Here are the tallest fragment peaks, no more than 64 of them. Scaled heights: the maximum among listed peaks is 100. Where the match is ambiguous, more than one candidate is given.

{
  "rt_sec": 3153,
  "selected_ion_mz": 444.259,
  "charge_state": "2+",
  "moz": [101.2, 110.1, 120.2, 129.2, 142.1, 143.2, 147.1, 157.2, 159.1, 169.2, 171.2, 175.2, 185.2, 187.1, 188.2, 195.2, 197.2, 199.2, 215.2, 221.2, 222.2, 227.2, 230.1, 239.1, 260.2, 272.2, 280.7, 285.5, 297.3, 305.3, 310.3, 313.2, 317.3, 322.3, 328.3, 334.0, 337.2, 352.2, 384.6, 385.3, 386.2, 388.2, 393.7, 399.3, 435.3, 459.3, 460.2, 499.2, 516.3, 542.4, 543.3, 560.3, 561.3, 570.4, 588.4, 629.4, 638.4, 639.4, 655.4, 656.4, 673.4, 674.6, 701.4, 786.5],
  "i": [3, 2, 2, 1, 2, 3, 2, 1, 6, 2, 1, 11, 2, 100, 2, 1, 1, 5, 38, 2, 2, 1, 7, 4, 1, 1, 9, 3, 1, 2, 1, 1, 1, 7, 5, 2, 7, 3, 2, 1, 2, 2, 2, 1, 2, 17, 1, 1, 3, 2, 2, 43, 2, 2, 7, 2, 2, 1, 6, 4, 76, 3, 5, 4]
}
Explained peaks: 175.2: y1 +R | 322.3: y2 +F | 459.3: y3 +H | 560.3: y4 +T | 280.7: y4^2 | 673.4: y5 +L | 337.2: y5^2 | 786.5: y6 +L | 393.7: y6^2 | 215.2: b2 +TL | 328.3: b3 +L | 655.4: y5-H2O | 187.1: a2 | 110.1: imm. H | 460.2: y3 M+1 | 561.3: y4 M+1 | 674.6: y5 M+1
Proposed sequence: TLLTHFR, 99%
Chemical formula: C41H66N12O10
Explained intensity: 75%
Bond coverage: 6 of 6
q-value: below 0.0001
Measured neutral mass: 886.503 Da
Residues the ladder does not order: none

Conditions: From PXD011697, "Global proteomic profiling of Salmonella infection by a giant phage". The specimen is from Salmonella phage SPN3US. Digestion was done with trypsin. Which instrument? Orbitrap Fusion Lumos. MS2 resolution: low (0.5 m/z tolerance).